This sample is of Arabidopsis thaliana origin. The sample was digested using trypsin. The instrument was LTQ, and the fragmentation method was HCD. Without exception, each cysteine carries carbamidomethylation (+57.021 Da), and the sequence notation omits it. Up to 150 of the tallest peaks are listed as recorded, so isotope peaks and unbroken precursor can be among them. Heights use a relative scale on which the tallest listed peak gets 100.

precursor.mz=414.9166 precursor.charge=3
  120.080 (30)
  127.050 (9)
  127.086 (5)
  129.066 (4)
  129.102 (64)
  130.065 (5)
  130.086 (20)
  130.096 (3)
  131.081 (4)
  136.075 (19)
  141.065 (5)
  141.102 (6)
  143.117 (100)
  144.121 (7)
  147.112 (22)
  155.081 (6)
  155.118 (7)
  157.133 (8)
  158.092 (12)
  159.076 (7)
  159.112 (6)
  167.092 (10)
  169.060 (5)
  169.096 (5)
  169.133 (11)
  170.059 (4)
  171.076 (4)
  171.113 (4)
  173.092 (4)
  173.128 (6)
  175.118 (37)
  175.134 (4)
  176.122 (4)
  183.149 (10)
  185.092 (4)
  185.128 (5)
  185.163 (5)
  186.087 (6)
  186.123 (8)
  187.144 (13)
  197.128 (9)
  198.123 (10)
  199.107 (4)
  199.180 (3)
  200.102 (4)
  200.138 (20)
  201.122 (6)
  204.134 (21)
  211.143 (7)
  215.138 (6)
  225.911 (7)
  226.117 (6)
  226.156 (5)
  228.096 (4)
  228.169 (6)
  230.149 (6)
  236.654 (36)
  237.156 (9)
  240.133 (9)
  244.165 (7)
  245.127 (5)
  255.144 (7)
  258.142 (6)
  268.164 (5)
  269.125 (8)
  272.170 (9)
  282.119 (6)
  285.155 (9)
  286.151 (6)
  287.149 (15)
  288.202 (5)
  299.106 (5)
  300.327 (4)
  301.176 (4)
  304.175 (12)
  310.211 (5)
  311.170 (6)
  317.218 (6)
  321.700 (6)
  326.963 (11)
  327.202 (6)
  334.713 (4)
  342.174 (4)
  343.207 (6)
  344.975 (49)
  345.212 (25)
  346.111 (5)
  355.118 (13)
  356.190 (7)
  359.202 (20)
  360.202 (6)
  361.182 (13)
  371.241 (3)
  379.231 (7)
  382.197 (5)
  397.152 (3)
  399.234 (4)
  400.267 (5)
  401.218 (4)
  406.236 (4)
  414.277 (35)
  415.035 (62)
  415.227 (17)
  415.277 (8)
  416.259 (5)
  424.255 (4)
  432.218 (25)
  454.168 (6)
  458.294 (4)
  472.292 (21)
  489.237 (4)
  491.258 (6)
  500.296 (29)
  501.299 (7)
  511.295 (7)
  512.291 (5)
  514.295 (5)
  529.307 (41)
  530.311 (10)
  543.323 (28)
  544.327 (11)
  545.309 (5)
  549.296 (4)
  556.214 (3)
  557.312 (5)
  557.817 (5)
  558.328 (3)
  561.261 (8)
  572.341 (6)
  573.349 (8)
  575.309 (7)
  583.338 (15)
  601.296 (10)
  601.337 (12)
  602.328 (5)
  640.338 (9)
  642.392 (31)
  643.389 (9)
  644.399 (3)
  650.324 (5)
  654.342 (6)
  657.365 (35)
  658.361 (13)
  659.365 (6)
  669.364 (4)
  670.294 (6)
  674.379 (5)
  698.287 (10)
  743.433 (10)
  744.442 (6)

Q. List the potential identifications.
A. FRPVTLERPK (confidence 99%)

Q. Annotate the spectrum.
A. y1-H2O (129.102); y4 (529.307); y5 (642.392); immonium F (120.080); b4 (500.296); y1 (147.112); y1-NH3 (130.086); b5-H2O (583.338); b2-NH3 (287.149); b2 (304.175); b5 (601.337); y6 (743.433); y4 iso1 (530.311); a5 (573.349); y4-H2O (511.295); y2 (244.165); b4 iso1 (501.299); b3++ (201.122); y5++ (321.700); y6 iso1 (744.442); y3 (400.267); y2-H2O (226.156); y4-NH3 (512.291); internal LER (399.234); b5++ (301.176)